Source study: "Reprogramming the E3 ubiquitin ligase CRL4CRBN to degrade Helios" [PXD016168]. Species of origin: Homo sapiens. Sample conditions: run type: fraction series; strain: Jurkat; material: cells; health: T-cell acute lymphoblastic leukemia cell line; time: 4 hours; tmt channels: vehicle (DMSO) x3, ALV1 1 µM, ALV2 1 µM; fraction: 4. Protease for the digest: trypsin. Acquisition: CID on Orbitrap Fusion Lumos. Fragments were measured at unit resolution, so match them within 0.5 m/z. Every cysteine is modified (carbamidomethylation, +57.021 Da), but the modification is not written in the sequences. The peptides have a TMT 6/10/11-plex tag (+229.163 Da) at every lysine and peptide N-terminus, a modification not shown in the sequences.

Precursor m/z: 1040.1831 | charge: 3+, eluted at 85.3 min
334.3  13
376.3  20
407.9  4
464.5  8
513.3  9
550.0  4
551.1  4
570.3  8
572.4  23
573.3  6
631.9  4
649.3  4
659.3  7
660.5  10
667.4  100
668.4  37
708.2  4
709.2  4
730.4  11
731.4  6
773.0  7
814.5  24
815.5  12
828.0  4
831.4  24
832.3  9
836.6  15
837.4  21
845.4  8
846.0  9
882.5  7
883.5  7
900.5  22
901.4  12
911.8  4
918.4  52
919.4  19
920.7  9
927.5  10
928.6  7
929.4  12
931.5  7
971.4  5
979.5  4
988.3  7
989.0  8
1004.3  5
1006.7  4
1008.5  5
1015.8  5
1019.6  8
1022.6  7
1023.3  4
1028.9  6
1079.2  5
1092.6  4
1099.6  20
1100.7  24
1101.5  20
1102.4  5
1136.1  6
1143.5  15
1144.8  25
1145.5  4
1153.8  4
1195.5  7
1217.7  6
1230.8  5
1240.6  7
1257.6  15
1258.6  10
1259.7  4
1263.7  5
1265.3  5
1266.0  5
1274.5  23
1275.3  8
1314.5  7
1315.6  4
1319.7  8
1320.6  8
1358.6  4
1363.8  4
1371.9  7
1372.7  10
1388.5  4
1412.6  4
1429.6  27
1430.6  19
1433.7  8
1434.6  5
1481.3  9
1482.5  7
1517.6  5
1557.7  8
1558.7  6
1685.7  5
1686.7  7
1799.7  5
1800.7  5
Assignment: NLDSATSPQNGDQQNGYGDLFPGHK
Confidence: 0.99
Modified residues: only the fixed ones
Precursor mass error: +3.8 ppm
Share of listed intensity explained: 66%
Bonds covered: 20 of 24
Order taken from the database: N1-D3, P8-Q9, G18-D19
Matched peaks: y4++ = 334.3, y1 = 376.3, y6++ = 464.5, y2 = 513.3, y3 = 570.3, b3 = 572.4, b3 M+1 = 573.3, y9++ = 631.9, b4 = 659.3, y10++ = 660.5, y4 = 667.4, y4 M+1 = 668.4, b5 = 730.4, b5 M+1 = 731.4, y5 = 814.5, y5 M+1 = 815.5, b6 = 831.4, b6 M+1 = 832.3, y13-H2O++ = 836.6, y13++ = 845.4, b15++ or b7-H2O = 900.5, b7 = 918.4, b7 M+1 = 919.4, y6 = 927.5, y6 M+1 = 928.6, y15++ = 931.5, y16-H2O++ = 979.5, y8 = 1099.6, b9 = 1143.5, y19++ = 1144.8, y21++ = 1230.8, b10-NH3 = 1240.6, b10 = 1257.6, b10 M+1 = 1258.6, y22++ = 1274.5, b11 = 1314.5, b11 M+1 = 1315.6, y10 = 1319.7, b12-NH3 = 1412.6, b12 = 1429.6, b12 M+1 = 1430.6, y11 = 1433.7, y11 M+1 = 1434.6, b13 = 1557.7, b13 M+1 = 1558.7, b14 = 1685.7, b15 = 1799.7, b15 M+1 = 1800.7